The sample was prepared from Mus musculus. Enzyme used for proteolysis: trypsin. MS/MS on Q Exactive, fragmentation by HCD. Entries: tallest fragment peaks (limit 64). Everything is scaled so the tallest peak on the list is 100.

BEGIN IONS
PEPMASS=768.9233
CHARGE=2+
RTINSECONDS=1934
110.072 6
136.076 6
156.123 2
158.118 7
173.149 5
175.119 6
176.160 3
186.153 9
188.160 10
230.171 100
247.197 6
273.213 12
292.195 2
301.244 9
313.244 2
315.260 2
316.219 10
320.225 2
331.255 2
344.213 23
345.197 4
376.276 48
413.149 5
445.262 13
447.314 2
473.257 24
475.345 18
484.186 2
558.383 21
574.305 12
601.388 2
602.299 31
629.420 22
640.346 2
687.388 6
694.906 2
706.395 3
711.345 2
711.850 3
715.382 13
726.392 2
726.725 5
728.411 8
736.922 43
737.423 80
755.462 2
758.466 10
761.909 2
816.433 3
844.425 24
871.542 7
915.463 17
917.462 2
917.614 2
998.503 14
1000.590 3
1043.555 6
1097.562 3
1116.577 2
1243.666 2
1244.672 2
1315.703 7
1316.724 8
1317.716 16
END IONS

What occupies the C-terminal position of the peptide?
The residue is lysine (K).

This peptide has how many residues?
Its length is 9 residues.

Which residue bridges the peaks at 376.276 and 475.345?
The interval measures 99.069 and matches valine (V), residue mass 99.068.

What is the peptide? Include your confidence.
(+229.16)-NEELEAM(+15.99)VK(+229.16)
Chance of being right: 99%

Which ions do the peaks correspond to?
intact tag (230.171) | a1 (316.219) | b1 (344.213) | y1 (376.276) | a2 (445.262) | b2 (473.257) | y2 (475.345) | y3-CH4SO (558.383) | a3 (574.305) | b3 (602.299) | y4-CH4SO (629.420) | a4 (687.388) | b4 (715.382) | parent-CH4SO^2 (736.922) | y5-CH4SO (758.466) | a5 (816.433) | b5 (844.425) | y6-CH4SO (871.542) | b6 (915.463) | b7-CH4SO (998.503) | y7-CH4SO (1000.590) | b8-CH4SO (1097.562)

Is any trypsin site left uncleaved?
No, none.

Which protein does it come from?
Myosin regulatory light chain 10 (Myl10, Q62082), residues 99 to 107.

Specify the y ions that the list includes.
y1 and y2.